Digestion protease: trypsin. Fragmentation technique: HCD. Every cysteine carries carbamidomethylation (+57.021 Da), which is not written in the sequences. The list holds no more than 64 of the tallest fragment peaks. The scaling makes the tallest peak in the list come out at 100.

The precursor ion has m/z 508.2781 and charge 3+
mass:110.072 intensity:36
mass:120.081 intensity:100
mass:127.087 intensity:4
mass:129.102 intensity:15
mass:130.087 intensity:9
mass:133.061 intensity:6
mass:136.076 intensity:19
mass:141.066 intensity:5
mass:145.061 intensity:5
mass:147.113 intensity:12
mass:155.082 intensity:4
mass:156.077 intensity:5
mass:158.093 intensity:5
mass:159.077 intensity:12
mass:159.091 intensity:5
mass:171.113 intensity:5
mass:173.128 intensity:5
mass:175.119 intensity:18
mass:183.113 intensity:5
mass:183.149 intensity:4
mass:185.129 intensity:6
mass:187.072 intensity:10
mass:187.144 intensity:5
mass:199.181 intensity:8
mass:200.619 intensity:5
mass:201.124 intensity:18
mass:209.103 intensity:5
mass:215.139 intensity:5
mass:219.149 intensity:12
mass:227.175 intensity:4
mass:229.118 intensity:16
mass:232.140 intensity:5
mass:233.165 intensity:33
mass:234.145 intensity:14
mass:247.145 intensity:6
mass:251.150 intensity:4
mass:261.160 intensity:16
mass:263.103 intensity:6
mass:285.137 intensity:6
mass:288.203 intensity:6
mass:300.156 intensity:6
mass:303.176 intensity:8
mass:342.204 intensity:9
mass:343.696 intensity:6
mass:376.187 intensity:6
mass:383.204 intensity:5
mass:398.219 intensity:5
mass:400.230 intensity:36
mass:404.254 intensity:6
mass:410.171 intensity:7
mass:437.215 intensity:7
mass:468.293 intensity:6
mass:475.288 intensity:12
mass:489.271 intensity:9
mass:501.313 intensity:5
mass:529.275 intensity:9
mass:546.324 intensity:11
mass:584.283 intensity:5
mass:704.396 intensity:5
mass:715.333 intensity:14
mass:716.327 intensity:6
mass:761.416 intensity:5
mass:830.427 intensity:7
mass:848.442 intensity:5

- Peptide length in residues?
  13 residues.

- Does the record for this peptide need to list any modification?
  Negative.

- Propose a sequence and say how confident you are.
  DAIHFPNFIHALK
Confidence: confident

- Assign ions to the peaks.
  Imm-F 120.081
Imm-H 110.072
y1-H2O 129.102
a2 159.077
y1 147.113
b2 187.072
y1-NH3 130.087
b4 437.215
b3 300.156
y4 468.293
b5 584.283
int IHF 398.219
y12(2+) 704.396
Looks chimeric with: FLIDLASGGTAAAVSK (3+, m/z 507.62): y2 234.145, b2 261.160, y4 404.254, y5 475.288, b4 489.271, y6 546.324, y9 761.416, y10 848.442